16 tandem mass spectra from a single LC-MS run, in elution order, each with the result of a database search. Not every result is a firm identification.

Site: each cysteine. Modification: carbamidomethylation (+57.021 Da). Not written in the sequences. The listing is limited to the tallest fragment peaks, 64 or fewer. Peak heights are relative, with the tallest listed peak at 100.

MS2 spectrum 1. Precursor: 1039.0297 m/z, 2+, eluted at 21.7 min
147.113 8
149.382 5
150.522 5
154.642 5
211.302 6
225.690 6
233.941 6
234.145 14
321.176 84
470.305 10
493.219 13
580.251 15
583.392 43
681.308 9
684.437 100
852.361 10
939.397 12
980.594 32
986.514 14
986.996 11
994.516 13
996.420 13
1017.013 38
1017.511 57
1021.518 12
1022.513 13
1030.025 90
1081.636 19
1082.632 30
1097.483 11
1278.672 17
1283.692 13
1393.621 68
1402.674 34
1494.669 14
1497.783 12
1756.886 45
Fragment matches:
- b6, 684.437
- parent-H2O(2+), 1030.025
- y3, 321.176
- y17, 1393.621
- b20, 1756.886
- b5, 583.392
- b10, 980.594
- b11, 1081.636
- y6, 580.251
- y18, 1494.669
- y2, 234.145
- y12, 996.420
- y5, 493.219
- y11, 939.397
- b17, 1497.783
- y13, 1097.483
- y10, 852.361
- b4, 470.305
- y7, 681.308
- y1, 147.113
Call: RVTLLTPAGATGSGGGTSGDSSK
How sure: 0.99
Molecular formula: C84H145N27O34
Mass error: +0.1 ppm
Protein match: Regulator of nonsense transcripts 3B (UPF3B, Q9BZI7)
Species: Homo sapiens
Measured neutral mass: 2076.045 Da

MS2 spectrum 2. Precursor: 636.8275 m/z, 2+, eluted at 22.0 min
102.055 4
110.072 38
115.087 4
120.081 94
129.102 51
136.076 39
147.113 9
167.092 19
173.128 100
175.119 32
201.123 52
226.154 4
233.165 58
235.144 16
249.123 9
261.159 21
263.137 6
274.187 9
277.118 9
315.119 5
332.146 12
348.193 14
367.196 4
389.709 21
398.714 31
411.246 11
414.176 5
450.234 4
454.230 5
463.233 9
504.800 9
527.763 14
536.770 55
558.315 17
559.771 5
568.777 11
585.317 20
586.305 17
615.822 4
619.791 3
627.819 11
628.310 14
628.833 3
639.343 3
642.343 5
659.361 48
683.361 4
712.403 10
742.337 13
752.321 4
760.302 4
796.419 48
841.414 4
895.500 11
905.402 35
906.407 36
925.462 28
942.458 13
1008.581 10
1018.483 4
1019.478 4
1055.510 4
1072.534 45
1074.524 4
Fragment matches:
- a2, 173.128
- F immonium, 120.081
- y8(2+), 536.770
- b2, 201.123
- y6, 796.419
- y5, 659.361
- y8, 1072.534
- H immonium, 110.072
- y1, 175.119
- y6(2+), 398.714
- y7, 925.462
- y6-H2O(2+), 389.709
- y9(2+), 586.305
- y4, 558.315
- parent-NH3(2+), 628.310
- y8-H2O(2+), 527.763
- b3, 348.193
- parent-H2O(2+), 627.819
- y3, 411.246
- y7(2+), 463.233
- internal-TF, 249.123
- y2, 274.187
- internal-FE, 277.118
- internal-FEH, 414.176
- y7-H2O(2+), 454.230
- E immonium, 102.055
- y8-NH3, 1055.510
Call: TVFEHTFHVR
How sure: 0.99
Molecular formula: C59H85N17O15
Mass error: -0.5 ppm
Protein match: Glycine--tRNA ligase (GARS1, P41250)
Species: Homo sapiens
Measured neutral mass: 1271.640 Da

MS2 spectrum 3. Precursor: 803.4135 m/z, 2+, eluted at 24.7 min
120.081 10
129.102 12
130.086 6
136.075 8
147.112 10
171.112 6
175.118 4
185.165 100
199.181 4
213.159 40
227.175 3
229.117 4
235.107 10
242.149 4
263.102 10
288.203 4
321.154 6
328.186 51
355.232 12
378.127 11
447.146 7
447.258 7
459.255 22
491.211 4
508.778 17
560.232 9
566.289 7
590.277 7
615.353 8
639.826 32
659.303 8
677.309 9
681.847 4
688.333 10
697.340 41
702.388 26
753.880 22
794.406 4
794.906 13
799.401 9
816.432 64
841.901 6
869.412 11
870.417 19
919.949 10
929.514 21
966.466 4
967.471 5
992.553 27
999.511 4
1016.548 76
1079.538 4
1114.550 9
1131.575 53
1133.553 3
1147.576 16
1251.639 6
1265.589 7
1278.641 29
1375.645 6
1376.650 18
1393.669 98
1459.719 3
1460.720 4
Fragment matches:
- a2, 185.165
- y12, 1393.669
- y9, 1016.548
- y7, 816.432
- y10, 1131.575
- b3, 328.186
- y12(2+), 697.340
- b2, 213.159
- y11(2+), 639.826
- y11, 1278.641
- y6, 702.388
- y4, 459.255
- y13(2+), 753.880
- y8, 929.514
- y12-NH3, 1376.650
- y9(2+), 508.778
- b10, 1147.576
- parent-NH3(2+), 794.906
- y1-H2O, 129.102
- internal-DFD, 378.127
- internal-DF, 263.102
- y1, 147.112
- internal-DF-CO, 235.107
- y12-H2O(2+), 688.333
- F immonium, 120.081
- b6, 677.309
- y10-NH3, 1114.550
- y7-NH3, 799.401
- y5, 615.353
- b6-H2O, 659.303
- b5, 590.277
- y10(2+), 566.289
- y1-NH3, 130.086
- b13+i, 1460.720
- parent-H2O(2+), 794.406
- y9-NH3, 999.511
- internal-ID, 229.117
- internal-IDFD, 491.211
- b13, 1459.719
Call: VIDFDSINSRPSQK
How sure: 0.99
Molecular formula: C69H112N20O24
Mass error: -2.1 ppm
Protein match: Deoxycytidylate deaminase (DCTD, P32321)
Species: Homo sapiens
Measured neutral mass: 1604.812 Da

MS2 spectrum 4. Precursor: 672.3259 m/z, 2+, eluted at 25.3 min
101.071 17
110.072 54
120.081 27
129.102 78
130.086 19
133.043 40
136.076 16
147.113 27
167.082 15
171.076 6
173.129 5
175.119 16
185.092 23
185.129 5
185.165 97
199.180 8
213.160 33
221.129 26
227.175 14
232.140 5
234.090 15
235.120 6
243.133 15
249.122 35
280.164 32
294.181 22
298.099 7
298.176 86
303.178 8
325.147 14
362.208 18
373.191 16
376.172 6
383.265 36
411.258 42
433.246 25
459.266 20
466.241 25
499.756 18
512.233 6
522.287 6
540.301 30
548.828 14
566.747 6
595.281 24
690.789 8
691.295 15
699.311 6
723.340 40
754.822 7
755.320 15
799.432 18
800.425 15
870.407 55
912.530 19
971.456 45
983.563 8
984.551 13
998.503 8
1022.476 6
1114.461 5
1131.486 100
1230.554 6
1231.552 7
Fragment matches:
- y9, 1131.486
- a2, 185.165
- y7, 870.407
- y8, 971.456
- C(cam) immonium, 133.043
- y6, 723.340
- b2, 213.160
- F immonium, 120.081
- y4, 466.241
- y5, 595.281
- Q immonium, 101.071
- b3, 373.191
- y1, 175.119
- Y immonium, 136.076
- y3, 303.178
- y10+i, 1231.552
- y10, 1230.554
- y2, 232.140
- y9-NH3, 1114.461
Call: IVCTFQEYAGR
How sure: 0.99
Molecular formula: C59H90N16O18S
Mass error: +2.4 ppm
Protein match: Protein S100-A3 (S100A3, P33764)
Species: Homo sapiens
Measured neutral mass: 1342.637 Da

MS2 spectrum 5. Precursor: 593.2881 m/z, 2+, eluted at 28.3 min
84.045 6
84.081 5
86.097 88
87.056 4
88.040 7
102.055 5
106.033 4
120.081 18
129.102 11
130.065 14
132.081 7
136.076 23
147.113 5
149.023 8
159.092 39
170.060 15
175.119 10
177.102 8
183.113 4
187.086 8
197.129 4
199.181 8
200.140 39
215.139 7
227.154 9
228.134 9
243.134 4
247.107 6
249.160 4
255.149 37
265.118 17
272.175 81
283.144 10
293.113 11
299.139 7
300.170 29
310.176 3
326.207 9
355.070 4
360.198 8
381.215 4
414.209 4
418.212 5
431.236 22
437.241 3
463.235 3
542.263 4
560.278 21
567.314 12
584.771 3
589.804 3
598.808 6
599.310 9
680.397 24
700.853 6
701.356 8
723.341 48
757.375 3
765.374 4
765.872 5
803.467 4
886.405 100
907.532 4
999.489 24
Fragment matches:
- y7, 886.405
- L/I immonium, 86.097
- a2, 272.175
- y6, 723.341
- W immonium, 159.092
- b2, 300.170
- y8, 999.489
- Y immonium, 136.076
- y4, 431.236
- y5, 560.278
- internal-YE-CO, 265.118
- internal-YE, 293.113
- y1, 175.119
- y3, 360.198
- E-H2O immonium, 84.045
- E immonium, 102.055
- y4-NH3, 414.209
- y5-H2O, 542.263
- b3, 463.235
- parent-NH3(2+), 584.771
Call: WLYYEAGQR
How sure: 0.99
Molecular formula: C56H76N14O15
Mass error: +0.2 ppm
Protein match: Plectin (PLEC, Q15149)
Species: Homo sapiens
Measured neutral mass: 1184.562 Da

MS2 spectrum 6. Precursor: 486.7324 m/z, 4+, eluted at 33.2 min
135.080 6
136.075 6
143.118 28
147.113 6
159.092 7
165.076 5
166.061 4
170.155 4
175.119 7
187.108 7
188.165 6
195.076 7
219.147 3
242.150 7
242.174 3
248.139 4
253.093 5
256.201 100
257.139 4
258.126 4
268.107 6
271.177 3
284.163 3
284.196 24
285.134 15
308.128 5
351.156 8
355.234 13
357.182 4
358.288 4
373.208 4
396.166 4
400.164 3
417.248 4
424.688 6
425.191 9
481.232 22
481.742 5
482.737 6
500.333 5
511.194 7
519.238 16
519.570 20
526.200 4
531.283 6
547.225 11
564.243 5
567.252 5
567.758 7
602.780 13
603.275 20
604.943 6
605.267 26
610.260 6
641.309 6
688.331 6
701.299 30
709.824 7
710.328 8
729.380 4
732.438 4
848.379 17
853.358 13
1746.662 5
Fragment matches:
- y5, 701.299
- y7(2+), 481.232
- y13(3+)+i, 519.570
- y6, 848.379
- y13(3+), 519.238
- y10(2+), 602.780
- y4-NH3, 547.225
- y5(2+), 351.156
- y12(2+)+i, 710.328
- y12(2+), 709.824
- b2, 242.150
- b5, 641.309
- y1, 147.113
- y6(2+), 424.688
- y9(2+), 567.252
- y4, 564.243
- internal-FHD, 400.164
Call: LQFHDVAGDIFHQQ(deam)CK
How sure: 0.65
Lower-ranked matches: LQFHDVAGDIFHQ(deam)QCK, 0.35
Protein match: Glucose-6-phosphate 1-dehydrogenase (G6PD, P11413)
Species: Homo sapiens
Measured neutral mass: 1942.900 Da

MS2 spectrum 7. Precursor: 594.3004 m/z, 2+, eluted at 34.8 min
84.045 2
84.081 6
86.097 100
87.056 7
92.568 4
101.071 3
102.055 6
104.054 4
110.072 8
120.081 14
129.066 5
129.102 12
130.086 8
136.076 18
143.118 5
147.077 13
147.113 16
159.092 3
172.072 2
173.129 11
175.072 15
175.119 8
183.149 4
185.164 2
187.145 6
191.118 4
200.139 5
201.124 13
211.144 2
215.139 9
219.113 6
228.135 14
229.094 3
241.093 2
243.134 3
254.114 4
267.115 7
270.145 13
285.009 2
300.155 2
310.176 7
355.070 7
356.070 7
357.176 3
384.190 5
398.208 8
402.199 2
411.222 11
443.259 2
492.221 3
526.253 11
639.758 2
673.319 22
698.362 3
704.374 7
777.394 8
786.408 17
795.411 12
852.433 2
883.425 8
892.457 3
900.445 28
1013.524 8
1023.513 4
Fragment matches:
- L/I immonium, 86.097
- y7, 900.445
- y5, 673.319
- Y immonium, 136.076
- y6, 786.408
- y1, 147.113
- b2, 175.072
- F immonium, 120.081
- internal-LN, 228.135
- b3-H2O, 270.145
- a2, 147.077
- internal-SL, 201.124
- y1-H2O, 129.102
- y4, 526.253
- internal-SL-CO, 173.129
- y3, 411.222
- y7-NH3, 883.425
- y1-NH3, 130.086
- y8, 1013.524
- N immonium, 87.056
- y2, 310.176
- K-NH3 immonium, 84.081
- internal-LN-CO, 200.139
- b4-H2O, 384.190
- b4, 402.199
Call: SSLNLFDTYK
How sure: 0.99
Molecular formula: C54H82N12O18
Mass error: -0.6 ppm
Protein match: Protein PRRC2A (PRRC2A, P48634)
Species: Homo sapiens
Measured neutral mass: 1186.586 Da

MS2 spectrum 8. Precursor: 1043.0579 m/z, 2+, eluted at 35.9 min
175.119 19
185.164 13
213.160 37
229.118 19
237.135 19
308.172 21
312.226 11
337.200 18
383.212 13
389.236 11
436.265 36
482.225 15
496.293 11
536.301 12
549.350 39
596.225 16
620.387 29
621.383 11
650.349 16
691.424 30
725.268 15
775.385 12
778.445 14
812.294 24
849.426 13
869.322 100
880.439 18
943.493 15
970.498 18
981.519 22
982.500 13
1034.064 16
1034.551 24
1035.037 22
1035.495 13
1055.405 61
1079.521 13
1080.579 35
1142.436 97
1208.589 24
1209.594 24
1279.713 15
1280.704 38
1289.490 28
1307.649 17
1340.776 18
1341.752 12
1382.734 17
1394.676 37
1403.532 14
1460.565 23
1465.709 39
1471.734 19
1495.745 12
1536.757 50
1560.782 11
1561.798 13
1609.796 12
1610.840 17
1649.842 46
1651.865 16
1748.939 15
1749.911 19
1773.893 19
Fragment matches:
- y14, 1536.757
- y15, 1649.842
- y13, 1465.709
- b5, 549.350
- y12, 1394.676
- b4, 436.265
- b7, 691.424
- b6, 620.387
- y10+i, 1209.594
- parent-NH3(2+), 1034.551
- y10, 1208.589
- internal-AHV, 308.172
- b3, 337.200
- y7, 880.439
- y18-NH3(2+), 970.498
- y11, 1307.649
- parent-H2O(2+), 1034.064
- y5, 650.349
- y17(2+), 943.493
- y16, 1748.939
- b8, 778.445
- y9, 1079.521
- y4, 536.301
- y3, 389.236
Call: KAHVLAASVEQATENFLEK
How sure: 0.90
Molecular formula: C92H149N25O30
Mass error: +5.3 ppm
Protein match: Catenin alpha-1 (CTNNA1, P35221)
Species: Homo sapiens
Measured neutral mass: 2084.101 Da

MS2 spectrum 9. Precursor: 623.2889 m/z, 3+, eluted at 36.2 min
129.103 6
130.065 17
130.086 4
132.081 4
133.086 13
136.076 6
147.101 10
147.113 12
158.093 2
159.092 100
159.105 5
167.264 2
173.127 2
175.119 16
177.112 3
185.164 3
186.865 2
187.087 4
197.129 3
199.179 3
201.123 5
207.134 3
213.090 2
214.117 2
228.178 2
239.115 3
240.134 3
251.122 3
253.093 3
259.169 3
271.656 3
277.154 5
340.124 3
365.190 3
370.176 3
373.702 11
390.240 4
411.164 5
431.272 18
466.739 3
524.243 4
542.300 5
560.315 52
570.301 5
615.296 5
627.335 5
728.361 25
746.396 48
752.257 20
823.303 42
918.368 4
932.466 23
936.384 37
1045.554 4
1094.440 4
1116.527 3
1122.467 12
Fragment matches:
- W immonium, 159.092
- y4, 560.315
- y5, 746.396
- b7, 823.303
- b8, 936.384
- y11(2+), 728.361
- y6, 932.466
- b6, 752.257
- y3, 431.272
- y1, 175.119
- b9, 1122.467
- y5(2+), 373.702
- y9(2+), 627.335
- internal-SDHA, 411.164
- internal-IWWE, 615.296
- y4-H2O, 542.300
- y7, 1045.554
- b8-H2O, 918.368
- y5-NH3(2+), 365.190
- y6(2+), 466.739
- internal-DH, 253.093
- y4-H2O(2+), 271.656
- internal-SDH, 340.124
- y1-NH3, 158.093
Call: (pyro)-QDWSDHAIWWEQKR
How sure: 0.99
Molecular formula: C86H114N24O24
Mass error: +0.6 ppm
Protein match: Fermitin family homolog 3 (FERMT3, Q86UX7)
Species: Homo sapiens
Measured neutral mass: 1866.845 Da

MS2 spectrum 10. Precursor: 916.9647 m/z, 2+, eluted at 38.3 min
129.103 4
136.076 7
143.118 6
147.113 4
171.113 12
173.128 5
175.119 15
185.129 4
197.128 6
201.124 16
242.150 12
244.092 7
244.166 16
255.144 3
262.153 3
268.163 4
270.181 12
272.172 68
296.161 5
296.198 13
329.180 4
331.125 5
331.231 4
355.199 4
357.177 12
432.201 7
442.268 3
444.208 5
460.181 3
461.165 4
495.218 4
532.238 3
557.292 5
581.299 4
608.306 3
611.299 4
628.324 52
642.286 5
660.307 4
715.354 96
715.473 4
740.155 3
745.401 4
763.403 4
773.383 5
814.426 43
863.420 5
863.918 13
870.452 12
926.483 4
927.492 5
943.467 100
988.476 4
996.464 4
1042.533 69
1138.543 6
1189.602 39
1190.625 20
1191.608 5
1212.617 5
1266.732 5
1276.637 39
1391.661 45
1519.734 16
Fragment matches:
- y8, 943.467
- y6, 715.354
- y9, 1042.533
- y2, 272.172
- y5, 628.324
- y12, 1391.661
- y7, 814.426
- y10, 1189.602
- y11, 1276.637
- y13, 1519.734
- b2, 201.124
- y1, 175.119
- b3-H2O, 296.198
- internal-IQD, 357.177
- internal-IQ, 242.150
- internal-QD, 244.092
- y3, 432.201
- internal-PV, 197.128
- b7-H2O, 773.383
- internal-SIQD, 444.208
- a2, 173.128
- internal-QDS, 331.125
- b5, 557.292
- internal-SIQ, 329.180
- y5-NH3, 611.299
- b4, 442.268
- y2-NH3, 255.144
Call: LSIQDSFVEVSPVCPR
How sure: 0.99
Molecular formula: C80H129N21O26S
Mass error: +0.6 ppm
Protein match: Semaphorin-4B (SEMA4B, Q9NPR2)
Species: Homo sapiens
Measured neutral mass: 1831.915 Da

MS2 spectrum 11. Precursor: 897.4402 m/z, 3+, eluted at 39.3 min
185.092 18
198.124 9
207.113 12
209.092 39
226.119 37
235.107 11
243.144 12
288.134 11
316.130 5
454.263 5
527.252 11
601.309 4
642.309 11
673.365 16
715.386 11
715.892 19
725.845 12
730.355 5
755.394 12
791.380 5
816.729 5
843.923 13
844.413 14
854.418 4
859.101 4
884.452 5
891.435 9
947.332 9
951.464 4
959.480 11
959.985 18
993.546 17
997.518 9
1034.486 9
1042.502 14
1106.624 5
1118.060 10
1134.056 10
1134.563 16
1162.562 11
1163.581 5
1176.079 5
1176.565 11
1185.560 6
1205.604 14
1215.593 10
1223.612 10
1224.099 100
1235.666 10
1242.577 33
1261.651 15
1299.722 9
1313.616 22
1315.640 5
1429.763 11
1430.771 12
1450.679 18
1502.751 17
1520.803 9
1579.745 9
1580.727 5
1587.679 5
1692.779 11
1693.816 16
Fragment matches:
- y21(2+), 1224.099
- b2-NH3, 226.119
- y10, 1242.577
- y11, 1313.616
- b13-H2O(2+)+i, 715.892
- y16(2+), 959.985
- y12, 1450.679
- y5, 673.365
- b2, 243.144
- b13-H2O+i, 1430.771
- y12(2+), 725.845
- b13-H2O(2+), 715.386
- internal-PDSTQL, 642.309
- y14, 1692.779
- b13-H2O, 1429.763
- y21-NH3(2+), 1215.593
- y19(2+), 1118.060
- b9, 997.518
- y13, 1579.745
- parent-NH3(3+), 891.435
- y9, 1185.560
- b8, 884.452
- y22(3+), 859.101
- b17(2+), 951.464
Call: NKPDSTQLILEHAGSYFDEIQQR as its M+1 isotope
How sure: 0.90
Molecular formula: C117H181N33O40
Protein match: Triple functional domain protein (TRIO, O75962)
Species: Homo sapiens
Measured neutral mass: 2689.299 Da (M+1 peak)

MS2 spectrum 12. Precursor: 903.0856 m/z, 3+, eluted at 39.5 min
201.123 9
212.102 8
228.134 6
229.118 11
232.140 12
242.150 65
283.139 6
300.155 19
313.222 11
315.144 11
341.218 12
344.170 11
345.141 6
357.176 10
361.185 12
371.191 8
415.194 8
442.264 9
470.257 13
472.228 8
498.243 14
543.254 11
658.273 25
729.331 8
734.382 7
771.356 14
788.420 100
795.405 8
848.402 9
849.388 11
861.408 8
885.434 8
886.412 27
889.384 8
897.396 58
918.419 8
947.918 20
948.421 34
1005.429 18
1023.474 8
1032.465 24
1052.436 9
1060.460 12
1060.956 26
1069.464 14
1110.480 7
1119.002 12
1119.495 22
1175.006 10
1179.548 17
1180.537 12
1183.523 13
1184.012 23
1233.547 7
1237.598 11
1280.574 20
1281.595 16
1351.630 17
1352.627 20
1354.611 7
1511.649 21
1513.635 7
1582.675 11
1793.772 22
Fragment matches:
- b3, 242.150
- y15(2+), 897.396
- y16(2+)+i, 948.421
- y18-NH3(2+), 1060.956
- y5, 658.273
- y8, 1032.465
- y19(2+)+i, 1119.495
- y15, 1793.772
- y12, 1511.649
- y11+i, 1352.627
- y10, 1280.574
- y16(2+), 947.918
- internal-AVE, 300.155
- y17(2+), 1005.429
- y11, 1351.630
- y9, 1179.548
- y6, 771.356
- y18(2+), 1069.464
- y4, 498.243
- y20(2+), 1183.523
- b5, 470.257
- y3, 361.185
- y19(2+), 1119.002
- y18-H2O(2+), 1060.460
- y2, 232.140
- b4, 341.218
- a4, 313.222
- y13, 1582.675
- internal-VE, 229.118
- internal-EVQ, 357.176
- y20-NH3(2+), 1175.006
- a5, 442.264
- internal-VE-CO, 201.123
- y7, 918.419
- internal-PN, 212.102
- y19-NH3(2+), 1110.480
- internal-VQ, 228.134
- internal-QDT, 345.141
- internal-PNA, 283.139
Call: GIAVEVQDTPNACATFNFLCHEGR as its M+1 isotope
How sure: 0.90
Molecular formula: C115H176N34O38S2
Protein match: NADH dehydrogenase [ubiquinone] 1 alpha subcomplex assembly factor 3 (NDUFAF3, Q9BU61)
Species: Homo sapiens
Measured neutral mass: 2706.235 Da (M+1 peak)

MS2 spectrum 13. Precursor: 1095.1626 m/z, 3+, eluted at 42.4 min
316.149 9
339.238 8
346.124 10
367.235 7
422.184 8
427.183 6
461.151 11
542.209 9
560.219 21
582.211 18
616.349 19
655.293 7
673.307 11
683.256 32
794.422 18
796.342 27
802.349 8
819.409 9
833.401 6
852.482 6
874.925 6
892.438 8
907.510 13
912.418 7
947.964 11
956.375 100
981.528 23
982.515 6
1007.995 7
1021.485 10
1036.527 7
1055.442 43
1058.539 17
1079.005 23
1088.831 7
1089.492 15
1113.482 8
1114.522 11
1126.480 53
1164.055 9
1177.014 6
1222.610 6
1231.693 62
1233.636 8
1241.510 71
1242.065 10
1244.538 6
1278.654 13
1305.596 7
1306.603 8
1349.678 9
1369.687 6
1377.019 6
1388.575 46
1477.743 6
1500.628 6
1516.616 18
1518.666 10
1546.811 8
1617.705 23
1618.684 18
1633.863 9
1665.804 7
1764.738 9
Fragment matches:
- y7, 956.375
- y10, 1241.510
- y9, 1126.480
- y11, 1388.575
- y8, 1055.442
- y5, 683.256
- y6, 796.342
- y13, 1617.705
- b18(2+), 1079.005
- b5, 560.219
- y12, 1516.616
- y4, 582.211
- b9, 1058.539
- b6, 673.307
- b16(2+), 947.964
- b19(2+), 1114.522
- internal-DTED, 461.151
- b17(2+), 1021.485
- internal-DTE, 346.124
- b5-H2O, 542.209
- b20(2+), 1164.055
- y14, 1764.738
- b3, 316.149
- b7, 802.349
- y3, 422.184
- parent-H2O(3+), 1088.831
- b6-H2O, 655.293
- y21(2+), 1305.596
- b8-H2O, 912.418
- b14, 1665.804
- b14(2+), 833.401
- y19(2+), 1177.014
- b4-H2O, 427.183
- b15-H2O(2+), 874.925
Call: VDTEDIEKKPESFFTQFDAVCLTCCSR as its M+1 isotope
How sure: 0.90
Molecular formula: C140H216N36O49S3
Protein match: SUMO-activating enzyme subunit 1 (SAE1, Q9UBE0)
Species: Homo sapiens
Measured neutral mass: 3282.466 Da (M+1 peak)

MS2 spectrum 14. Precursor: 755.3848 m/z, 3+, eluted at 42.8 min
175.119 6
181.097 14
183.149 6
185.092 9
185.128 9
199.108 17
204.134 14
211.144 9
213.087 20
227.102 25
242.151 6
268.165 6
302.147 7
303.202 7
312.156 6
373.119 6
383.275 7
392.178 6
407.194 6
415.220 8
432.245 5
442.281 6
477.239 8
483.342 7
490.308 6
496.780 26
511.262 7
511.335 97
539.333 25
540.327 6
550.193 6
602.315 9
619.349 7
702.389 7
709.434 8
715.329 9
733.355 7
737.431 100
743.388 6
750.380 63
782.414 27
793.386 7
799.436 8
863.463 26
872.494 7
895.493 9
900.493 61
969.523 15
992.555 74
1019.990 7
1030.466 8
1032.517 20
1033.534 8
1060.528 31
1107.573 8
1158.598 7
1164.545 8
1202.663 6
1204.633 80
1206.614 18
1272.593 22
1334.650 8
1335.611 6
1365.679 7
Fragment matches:
- b6, 737.431
- b4, 511.335
- y10, 1204.633
- y8, 992.555
- b7, 900.493
- b8, 1060.528
- y6, 782.414
- y8(2+), 496.780
- internal-PE, 227.102
- b10, 1272.593
- internal-PD, 213.087
- internal-PE-CO, 199.108
- y7, 895.493
- internal-PDPLYE, 715.329
- y5-NH3, 602.315
- internal-PD-CO, 185.092
- internal-PL, 211.144
- a6, 709.434
- y9, 1107.573
- b12-NH3(2+), 733.355
- b3, 383.275
- a7, 872.494
- y5, 619.349
- a4, 483.342
- y4, 490.308
- internal-PL-CO, 183.149
- internal-PEYC, 550.193
- internal-LQ, 242.151
- internal-CPD, 373.119
Call: RLLQPEYCPDPLYEVMLK
How sure: 0.99
Molecular formula: C103H162N24O29S2
Mass error: -2.4 ppm
Protein match: Hepatocyte growth factor receptor (MET, P08581)
Species: Homo sapiens
Measured neutral mass: 2263.133 Da

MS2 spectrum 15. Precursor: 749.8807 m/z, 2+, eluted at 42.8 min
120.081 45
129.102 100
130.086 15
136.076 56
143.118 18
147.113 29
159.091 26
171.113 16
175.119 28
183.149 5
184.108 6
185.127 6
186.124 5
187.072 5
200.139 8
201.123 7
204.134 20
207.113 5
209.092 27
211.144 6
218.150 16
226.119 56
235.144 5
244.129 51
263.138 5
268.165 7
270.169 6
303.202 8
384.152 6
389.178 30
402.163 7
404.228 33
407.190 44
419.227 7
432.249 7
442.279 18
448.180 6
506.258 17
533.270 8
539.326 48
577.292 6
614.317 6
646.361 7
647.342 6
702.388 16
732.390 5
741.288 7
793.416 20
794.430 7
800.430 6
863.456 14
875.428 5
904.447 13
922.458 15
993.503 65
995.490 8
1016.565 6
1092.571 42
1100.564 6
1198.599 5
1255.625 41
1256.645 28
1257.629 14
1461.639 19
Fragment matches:
- y1-H2O, 129.102
- y8, 993.503
- Y immonium, 136.076
- b2-H2O, 226.119
- b2, 244.129
- F immonium, 120.081
- b3, 407.190
- y9, 1092.571
- y10, 1255.625
- y3, 404.228
- b3-H2O, 389.178
- y1, 147.113
- W immonium, 159.091
- y6, 793.416
- internal-VA-CO, 143.118
- b4, 506.258
- internal-VA, 171.113
- y2, 218.150
- y1-NH3, 130.086
- y7, 922.458
- y7-H2O, 904.447
- y4, 533.270
- y2-H2O, 200.139
- y5, 646.361
- y2-NH3, 201.123
- b5, 577.292
- internal-YV-CO, 235.144
- internal-YV, 263.138
Call: DKYVAEFLEWAK
How sure: 0.99
Molecular formula: C72H103N15O20
Mass error: -2.4 ppm
Protein match: Serine/threonine-protein kinase MRCK beta (CDC42BPB, Q9Y5S2)
Species: Homo sapiens
Measured neutral mass: 1497.747 Da

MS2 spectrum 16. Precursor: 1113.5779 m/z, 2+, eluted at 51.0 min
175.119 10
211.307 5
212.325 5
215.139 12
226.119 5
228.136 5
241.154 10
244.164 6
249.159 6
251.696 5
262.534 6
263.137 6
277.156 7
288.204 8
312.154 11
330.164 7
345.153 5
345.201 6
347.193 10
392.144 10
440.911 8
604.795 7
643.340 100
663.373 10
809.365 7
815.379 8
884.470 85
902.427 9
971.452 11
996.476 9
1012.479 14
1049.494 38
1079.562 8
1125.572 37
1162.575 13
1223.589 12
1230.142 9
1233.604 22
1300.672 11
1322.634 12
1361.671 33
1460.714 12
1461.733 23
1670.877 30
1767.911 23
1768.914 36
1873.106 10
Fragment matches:
- y5, 643.340
- y16(2+), 884.470
- y9, 1049.494
- y16+i, 1768.914
- y12, 1361.671
- y15, 1670.877
- y16, 1767.911
- y11, 1233.604
- y10, 1162.575
- b2, 215.139
- y13, 1460.714
- b3-H2O, 312.154
- y1, 175.119
- y8, 902.427
- y2, 288.204
- y7, 815.379
- b3, 330.164
- internal-VQ, 228.136
- internal-QP, 226.119
Call: LTDQPPLVQAIFSGDPEEIR as its M+1 isotope
How sure: 0.90
Molecular formula: C99H157N25O33
Protein match: Serine/threonine-protein phosphatase 6 regulatory ankyrin repeat subunit B (ANKRD44, Q8N8A2)
Species: Homo sapiens
Measured neutral mass: 2225.141 Da (M+1 peak)

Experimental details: The biological material was derived from Homo sapiens. Experimental condition: run type: fraction series; strain: MHCC97H; material: cells; health: hepatocellular carcinoma; method: Q Exactive, data-dependent LC-MS/MS; fraction: fraction 9. The technique used to fragment the peptides was HCD.